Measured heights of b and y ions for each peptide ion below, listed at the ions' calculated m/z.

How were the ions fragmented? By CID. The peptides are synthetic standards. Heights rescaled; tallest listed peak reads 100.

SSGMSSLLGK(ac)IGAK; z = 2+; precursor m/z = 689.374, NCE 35
218.150 3 y2
232.093 2 b3
275.171 15 y3
363.133 4 b4
388.255 20 y4
450.165 3 b5
537.197 2 b6
558.361 15 y5
573.831 3 y11++
602.342 8 y12++
615.382 100 y6
616.321 10 b13++
650.281 10 b7
728.466 53 y7
763.365 23 b8
820.387 4 b9
841.551 14 y8
928.583 19 y9
990.492 12 b10
1015.615 28 y10
1103.577 23 b11
1146.655 1 y11
1160.598 10 b12
1203.677 2 y12
1231.635 8 b13

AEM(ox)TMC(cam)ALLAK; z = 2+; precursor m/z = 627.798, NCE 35
201.087 5 b2
218.150 14 y2
331.234 29 y3
348.122 11 b3
403.717 2 y7++
444.318 15 y4
449.170 8 b4
515.355 14 y5
527.758 100 y9++
580.211 23 b5
592.280 60 y10++
675.386 71 y6
740.241 4 b6
806.426 30 y7
811.278 7 b7
907.474 57 y8
924.362 25 b8
1037.446 30 b9
1054.509 25 y9
1108.484 25 b10

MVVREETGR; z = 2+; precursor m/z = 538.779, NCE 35
175.119 14 y1
231.116 21 b2
232.140 6 y2
330.185 3 b3
333.188 83 y3
374.191 5 y6++
423.213 2 b7++
423.725 12 y7++
451.724 2 b8++
462.231 30 y4
473.259 4 y8++
486.286 22 b4
591.273 46 y5
615.328 27 b5
744.371 100 b6
747.374 2 y6
845.419 13 b7
846.443 6 y7
902.440 35 b8

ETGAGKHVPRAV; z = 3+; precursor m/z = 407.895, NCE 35
221.642 7 y4++
231.098 2 b2
271.176 15 y5++
339.706 6 y6++
341.169 3 b7++
359.156 1 b4
390.704 15 b8++
432.264 5 y8++
442.277 100 y4
467.783 2 y9++
496.293 24 y10++
541.346 9 y5
546.817 2 y11++
552.799 3 b11++
681.331 1 b7

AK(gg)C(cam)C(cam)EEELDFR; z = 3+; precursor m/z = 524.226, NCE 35
157.595 2 b2++
175.119 10 y1
219.111 1 y3++
237.610 1 b3++
275.653 7 y4++
314.182 22 b2
317.625 3 b4++
322.187 71 y2
340.174 4 y5++
382.147 24 b5++
404.695 5 y6++
437.214 63 y3
446.668 53 b6++
469.217 10 y7++
474.213 18 b3
511.189 42 b7++
549.232 7 y8++
550.298 60 y4
567.731 25 b8++
625.245 100 b9++
629.247 42 y9++
634.244 8 b4
679.341 59 y5
698.779 9 b10++
750.316 2 y10++
763.286 7 b5
808.384 20 y6
892.329 7 b6
937.426 2 y7
1021.371 5 b7

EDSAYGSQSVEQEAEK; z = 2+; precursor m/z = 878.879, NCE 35
276.155 3 y2
332.109 2 b3
347.193 8 y3
403.146 4 b4
476.235 11 y4
566.209 12 b5
567.767 3 y10++
604.294 17 y5
623.231 3 b6
677.810 21 y12++
710.263 5 b7
713.328 9 y13++
733.336 61 y6
756.844 14 y14++
814.358 4 y15++
832.405 18 y7
838.321 12 b8
919.437 62 y8
925.353 3 b9
1024.422 10 b10
1047.495 21 y9
1134.527 24 y10
1153.464 7 b11
1191.549 100 y11
1281.523 6 b12
1354.612 30 y12
1410.566 6 b13
1425.649 2 y13
1481.603 4 b14
1610.645 5 b15

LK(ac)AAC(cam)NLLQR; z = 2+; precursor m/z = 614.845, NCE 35
175.119 1 y1
284.197 29 b2
303.178 10 y2
355.234 20 b3
416.262 15 y3
426.271 7 b4
529.346 5 y4
558.303 13 y9++
586.302 7 b5
643.389 8 y5
700.345 2 b6
803.419 18 y6
813.429 6 b7
874.456 32 y7
926.513 6 b8
945.493 100 y8
1054.571 7 b9

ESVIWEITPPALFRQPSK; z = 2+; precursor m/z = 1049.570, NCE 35
316.150 2 b3
331.198 1 y3
429.234 5 b4
570.830 3 y10++
615.314 6 b5
742.417 2 y13++
744.356 5 b6
762.426 7 y6
835.457 12 y14++
857.440 3 b7
875.510 5 y7
891.999 7 y15++
941.533 4 y16++
946.547 1 y8
958.488 6 b8
976.517 2 b17++
985.049 3 y17++
1043.600 2 y9
1140.652 100 y10
1223.631 2 b11
1241.700 37 y11
1336.715 1 b12
1354.784 14 y12
1483.827 10 y13
1639.884 2 b14
1669.906 6 y14
1767.943 6 b15

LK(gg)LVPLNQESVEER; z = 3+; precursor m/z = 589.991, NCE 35
175.119 1 y1
304.162 8 y2
310.156 2 y5++
333.221 8 b5++
356.229 6 b2
374.677 2 y6++
389.763 4 b6++
433.204 36 y3
438.707 16 y7++
446.784 15 b7++
469.313 7 b3
495.728 28 y8++
510.814 30 b8++
532.273 20 y4
552.270 5 y9++
568.382 57 b4
575.335 67 b9++
600.796 42 y10++
619.305 100 y5
650.331 5 y11++
665.434 4 b5
668.385 16 b11++
706.873 2 y12++
732.906 12 b12++
748.347 36 y6
778.519 27 b6
797.428 3 b13++
827.942 2 y13++
876.406 11 y7
892.561 14 b7
990.449 3 y8
1020.620 2 b8

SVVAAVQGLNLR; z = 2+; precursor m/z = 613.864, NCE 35
175.119 2 y1
187.108 4 b2
286.176 12 b3
288.203 20 y2
357.213 11 b4
400.243 5 y7++
402.246 59 y3
428.250 26 b5
435.761 1 y8++
471.280 5 y9++
515.330 17 y4
520.814 53 y10++
527.319 40 b6
572.352 100 y5
655.377 30 b7
700.410 76 y6
712.399 10 b8
799.478 45 y7
825.483 33 b9
870.516 28 y8
939.526 17 b10
941.553 24 y9
1040.621 5 y10
1052.610 10 b11